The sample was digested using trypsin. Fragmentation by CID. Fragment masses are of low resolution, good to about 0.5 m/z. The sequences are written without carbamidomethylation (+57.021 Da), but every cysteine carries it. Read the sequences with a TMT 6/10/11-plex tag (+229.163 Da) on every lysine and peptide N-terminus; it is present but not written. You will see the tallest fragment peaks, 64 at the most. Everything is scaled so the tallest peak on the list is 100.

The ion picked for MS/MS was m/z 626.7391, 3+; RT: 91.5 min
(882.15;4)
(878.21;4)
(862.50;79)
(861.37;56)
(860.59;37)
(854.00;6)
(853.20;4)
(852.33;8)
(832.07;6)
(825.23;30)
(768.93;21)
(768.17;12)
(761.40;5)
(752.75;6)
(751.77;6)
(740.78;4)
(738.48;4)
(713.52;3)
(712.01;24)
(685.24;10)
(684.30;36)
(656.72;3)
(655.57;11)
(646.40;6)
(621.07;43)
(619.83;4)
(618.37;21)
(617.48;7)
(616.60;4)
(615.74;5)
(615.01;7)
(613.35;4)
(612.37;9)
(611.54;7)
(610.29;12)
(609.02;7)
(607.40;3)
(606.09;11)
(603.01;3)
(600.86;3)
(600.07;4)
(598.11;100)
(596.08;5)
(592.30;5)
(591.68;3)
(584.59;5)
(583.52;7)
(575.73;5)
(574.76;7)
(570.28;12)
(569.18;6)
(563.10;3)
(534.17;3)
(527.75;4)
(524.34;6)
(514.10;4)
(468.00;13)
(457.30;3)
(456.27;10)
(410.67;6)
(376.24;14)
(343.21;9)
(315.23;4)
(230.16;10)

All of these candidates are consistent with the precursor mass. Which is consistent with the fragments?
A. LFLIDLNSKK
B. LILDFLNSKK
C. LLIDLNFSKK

Pick B, LILDFLNSKK. The matched b and y ions number 8 for A, 13 for B and 11 for C.

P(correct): 0.99
Annotation: [(315.23, "a1"), (343.21, "b1"), (376.24, "y1"), (456.27, "b2"), (457.30, "b2 isotope"), (468.00, "y4++"), (524.34, "y5++"), (598.11, "y6++"), (621.07, "p-H2O+++"), (655.57, "y7++"), (684.30, "b4"), (685.24, "b4 isotope"), (712.01, "y8++"), (768.93, "y9++")]